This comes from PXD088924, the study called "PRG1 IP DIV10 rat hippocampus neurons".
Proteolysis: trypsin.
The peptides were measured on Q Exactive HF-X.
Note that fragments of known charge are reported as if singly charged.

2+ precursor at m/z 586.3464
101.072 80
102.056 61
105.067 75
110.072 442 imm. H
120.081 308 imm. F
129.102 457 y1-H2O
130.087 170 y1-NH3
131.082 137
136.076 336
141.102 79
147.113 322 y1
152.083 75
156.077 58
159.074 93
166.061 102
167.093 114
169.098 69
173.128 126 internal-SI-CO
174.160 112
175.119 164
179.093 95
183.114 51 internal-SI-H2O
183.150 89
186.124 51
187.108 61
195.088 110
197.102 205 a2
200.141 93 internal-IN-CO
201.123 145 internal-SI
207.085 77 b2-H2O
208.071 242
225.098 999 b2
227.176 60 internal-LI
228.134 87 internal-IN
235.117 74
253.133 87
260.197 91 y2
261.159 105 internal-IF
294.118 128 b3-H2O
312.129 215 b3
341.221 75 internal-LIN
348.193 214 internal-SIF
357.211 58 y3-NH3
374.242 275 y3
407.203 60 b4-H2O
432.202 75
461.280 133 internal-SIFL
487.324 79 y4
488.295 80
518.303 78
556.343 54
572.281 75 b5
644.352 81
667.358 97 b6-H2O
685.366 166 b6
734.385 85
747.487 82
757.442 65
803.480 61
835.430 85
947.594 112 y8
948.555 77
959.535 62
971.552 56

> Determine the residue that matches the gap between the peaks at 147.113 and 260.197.
The spacing of 113.084 matches leucine or isoleucine (L/I), whose residue mass is 113.084.

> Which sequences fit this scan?
SHSIFLINIK 0.99

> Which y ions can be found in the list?
y1, y2, y3, y4 and y8.

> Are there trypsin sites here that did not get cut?
It has none.